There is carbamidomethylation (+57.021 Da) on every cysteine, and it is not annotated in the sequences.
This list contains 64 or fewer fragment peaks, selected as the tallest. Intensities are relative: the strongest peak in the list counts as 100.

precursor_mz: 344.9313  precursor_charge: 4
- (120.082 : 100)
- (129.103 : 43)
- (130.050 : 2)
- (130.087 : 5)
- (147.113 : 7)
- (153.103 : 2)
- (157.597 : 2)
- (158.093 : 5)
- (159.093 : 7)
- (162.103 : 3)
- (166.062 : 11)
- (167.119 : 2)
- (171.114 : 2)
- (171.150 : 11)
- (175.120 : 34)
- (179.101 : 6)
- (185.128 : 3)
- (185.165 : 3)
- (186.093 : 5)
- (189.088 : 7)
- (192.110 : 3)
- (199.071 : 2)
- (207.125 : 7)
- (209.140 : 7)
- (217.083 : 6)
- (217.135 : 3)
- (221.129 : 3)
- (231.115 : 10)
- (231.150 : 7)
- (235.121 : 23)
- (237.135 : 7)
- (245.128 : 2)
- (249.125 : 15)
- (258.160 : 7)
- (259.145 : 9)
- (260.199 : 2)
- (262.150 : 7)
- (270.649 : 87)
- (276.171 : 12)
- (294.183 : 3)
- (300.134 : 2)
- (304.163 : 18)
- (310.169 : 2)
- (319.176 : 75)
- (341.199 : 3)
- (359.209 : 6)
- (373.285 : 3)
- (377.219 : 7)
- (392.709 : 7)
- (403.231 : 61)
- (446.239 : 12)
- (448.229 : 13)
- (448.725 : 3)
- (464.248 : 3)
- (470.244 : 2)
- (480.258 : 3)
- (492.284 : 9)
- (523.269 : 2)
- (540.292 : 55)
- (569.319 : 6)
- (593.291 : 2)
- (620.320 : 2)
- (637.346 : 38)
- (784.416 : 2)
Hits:
1) KFTSEFPHVER [99%]
PTMs: none
Formula: C63H93N17O18
Precursor error: +5.5 ppm
Matched intensity: 80%
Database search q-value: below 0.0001
Order not fixed by the main ion series: K1-F2
Annotated peaks:
m/z 120.082: imm F
m/z 158.093: y1-NH3
m/z 175.120: y1
m/z 189.088: int TS
m/z 199.071: int SE-H2O
m/z 207.125: int PH-CO
m/z 209.140: int HV-CO
m/z 217.083: int SE
m/z 217.135: int FP-CO
m/z 221.129: int FT-CO
m/z 231.115: int FT-H2O
m/z 235.121: int PH
m/z 237.135: int HV
m/z 245.128: int FP
m/z 249.125: int FT
m/z 258.160: b2-H2O
m/z 259.145: b2-NH3
m/z 270.649: y4(2+)
m/z 276.171: b2
m/z 304.163: y2
m/z 310.169: y5-H2O(2+)
m/z 319.176: y5(2+)
m/z 359.209: b3-H2O
m/z 377.219: b3
m/z 392.709: y6(2+)
m/z 403.231: y3
m/z 446.239: b4-H2O
m/z 448.229: y7-H2O(2+)
m/z 448.725: y7-NH3(2+)
m/z 464.248: b4
m/z 523.269: y4-NH3
m/z 540.292: y4
m/z 593.291: b5
m/z 620.320: y5-NH3
m/z 637.346: y5
m/z 784.416: y6

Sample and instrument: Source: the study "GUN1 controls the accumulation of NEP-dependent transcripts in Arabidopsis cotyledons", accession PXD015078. The sample originates from Arabidopsis thaliana. The protease here was trypsin. Acquisition instrument: Q Exactive.